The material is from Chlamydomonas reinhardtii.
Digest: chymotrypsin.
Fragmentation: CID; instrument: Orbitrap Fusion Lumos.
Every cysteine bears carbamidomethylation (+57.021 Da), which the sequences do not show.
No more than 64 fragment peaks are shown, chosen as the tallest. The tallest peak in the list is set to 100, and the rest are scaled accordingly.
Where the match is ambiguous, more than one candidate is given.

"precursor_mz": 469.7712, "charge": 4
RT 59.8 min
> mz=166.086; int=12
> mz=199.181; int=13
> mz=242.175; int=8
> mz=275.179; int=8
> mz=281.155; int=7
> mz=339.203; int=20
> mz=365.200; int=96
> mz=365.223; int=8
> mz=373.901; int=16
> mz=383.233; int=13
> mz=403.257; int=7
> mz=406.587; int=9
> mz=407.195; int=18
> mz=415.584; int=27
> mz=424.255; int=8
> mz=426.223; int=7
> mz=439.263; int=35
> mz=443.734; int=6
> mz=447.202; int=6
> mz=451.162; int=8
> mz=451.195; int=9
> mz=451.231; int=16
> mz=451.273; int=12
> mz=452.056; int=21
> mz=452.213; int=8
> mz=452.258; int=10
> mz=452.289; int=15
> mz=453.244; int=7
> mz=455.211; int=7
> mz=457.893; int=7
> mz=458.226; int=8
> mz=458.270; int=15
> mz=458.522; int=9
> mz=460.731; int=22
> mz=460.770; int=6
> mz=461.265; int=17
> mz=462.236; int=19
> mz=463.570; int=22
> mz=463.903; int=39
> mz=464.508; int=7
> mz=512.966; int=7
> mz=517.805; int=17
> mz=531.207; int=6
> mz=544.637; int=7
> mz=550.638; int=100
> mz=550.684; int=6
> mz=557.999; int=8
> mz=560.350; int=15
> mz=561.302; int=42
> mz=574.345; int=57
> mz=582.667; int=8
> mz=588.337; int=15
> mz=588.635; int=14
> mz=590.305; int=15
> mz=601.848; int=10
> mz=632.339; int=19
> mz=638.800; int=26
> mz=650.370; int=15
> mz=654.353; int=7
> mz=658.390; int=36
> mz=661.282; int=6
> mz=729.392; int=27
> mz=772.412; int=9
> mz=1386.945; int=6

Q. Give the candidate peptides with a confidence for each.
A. LINHVSEKLIPAVKEW - confident, 99%

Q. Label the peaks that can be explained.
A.
462.24: y3 +KEW
561.30: y4 +V
281.16: y4++
632.34: y5 +A
729.39: y6 +P
365.20: y6++
650.37: y11++
550.64: y14+++ +NHV
588.34: y15+++ +I
461.27: b8++
517.81: b9++ +L
574.35: b10++ +I
383.23: b10+++
415.58: b11+++ +P
658.39: b12++ +A
439.26: b12+++
558.00: b15+++ +VKE
452.26: b8-H2O++
199.18: a2

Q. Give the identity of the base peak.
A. The peak at m/z 550.638 is y14+++: the last 14 residues (NHVSEKLIPAVKEW), charge 3+.

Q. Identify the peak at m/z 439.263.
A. Peak at m/z 439.263, assigned b12+++: the first 12 residues (LINHVSEKLIPA), charge 3+.